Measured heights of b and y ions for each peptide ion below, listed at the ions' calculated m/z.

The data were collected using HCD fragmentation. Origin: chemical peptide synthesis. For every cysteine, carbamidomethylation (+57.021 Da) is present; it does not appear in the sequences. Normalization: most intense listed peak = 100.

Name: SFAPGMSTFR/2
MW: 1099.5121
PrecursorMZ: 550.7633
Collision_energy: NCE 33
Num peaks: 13
175.119 27 y(1)
235.108 51 b(2)
306.145 6 b(3)
321.157 1 y(5)++
322.187 2 y(2)
398.195 53 y(7)++
423.235 4 y(3)
433.713 4 y(8)++
510.267 15 y(4)
641.308 13 y(5)
698.329 51 y(6)
795.382 100 y(7)
866.419 24 y(8)

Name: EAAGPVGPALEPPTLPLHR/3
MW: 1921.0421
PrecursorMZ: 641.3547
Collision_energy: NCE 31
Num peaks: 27
175.119 45 y(1)
201.087 15 b(2)
272.124 4 b(3)
312.178 13 y(2)
329.146 100 b(4)
368.727 3 y(6)++
417.253 24 y(7)++
425.262 2 y(3)
426.198 3 b(5)
465.780 83 y(8)++
522.315 18 y(4)
525.267 9 b(6)
530.301 57 y(9)++
582.288 9 b(7)
635.399 3 y(5)
699.399 3 y(13)++
736.446 6 y(6)
750.378 13 b(9)
825.970 7 y(16)++
833.499 20 y(7)
861.489 3 y(17)++
863.462 1 b(10)
930.552 51 y(8)
992.505 14 b(11)
1059.595 7 y(9)
1287.658 1 b(14)
1610.879 2 b(17)

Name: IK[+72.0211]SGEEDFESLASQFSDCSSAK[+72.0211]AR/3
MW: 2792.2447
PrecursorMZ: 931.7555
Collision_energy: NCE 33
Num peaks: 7
175.119 100 y(1)
201.123 30 b(3)++
246.156 30 y(2)
446.272 31 y(3)
691.373 25 y(6)
831.373 51 b(7)
981.947 21 y(17)++

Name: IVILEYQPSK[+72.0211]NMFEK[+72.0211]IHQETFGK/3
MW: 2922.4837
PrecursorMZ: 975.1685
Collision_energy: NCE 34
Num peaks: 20
147.113 6 y(1)
204.134 10 y(2)
213.160 100 b(2)
326.244 38 b(3)
351.203 15 y(3)
439.328 6 b(4)
452.250 16 y(4)
568.370 6 b(5)
581.293 12 y(5)
709.352 14 y(6)
840.906 3 y(13)++
846.410 40 y(7)
959.495 16 y(8)
984.480 8 y(15)++
1033.007 28 y(16)++
1159.611 18 y(9)
1288.653 15 y(10)
1435.722 17 y(11)
1566.762 8 y(12)
1680.805 12 y(13)

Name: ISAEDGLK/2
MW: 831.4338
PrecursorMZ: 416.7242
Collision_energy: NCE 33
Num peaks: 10
147.113 14 y(1)
201.123 10 b(2)
260.197 7 y(2)
272.160 1 b(3)
317.218 34 y(3)
432.245 19 y(4)
561.288 13 y(5)
573.251 4 b(6)
632.325 37 y(6)
719.357 100 y(7)

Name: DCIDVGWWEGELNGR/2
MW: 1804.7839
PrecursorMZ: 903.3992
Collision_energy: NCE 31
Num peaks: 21
175.119 19 y(1)
232.140 7 y(2)
276.065 100 b(2)
346.183 13 y(3)
389.149 22 b(3)
459.267 15 y(4)
504.176 47 b(4)
588.310 2 y(5)
603.244 4 b(5)
645.331 38 y(6)
660.266 6 b(6)
709.328 4 y(12)++
774.374 29 y(7)
846.345 6 b(7)
960.453 52 y(8)
1032.424 5 b(8)
1146.533 26 y(9)
1203.554 99 y(10)
1302.623 17 y(11)
1417.650 27 y(12)
1530.734 4 y(13)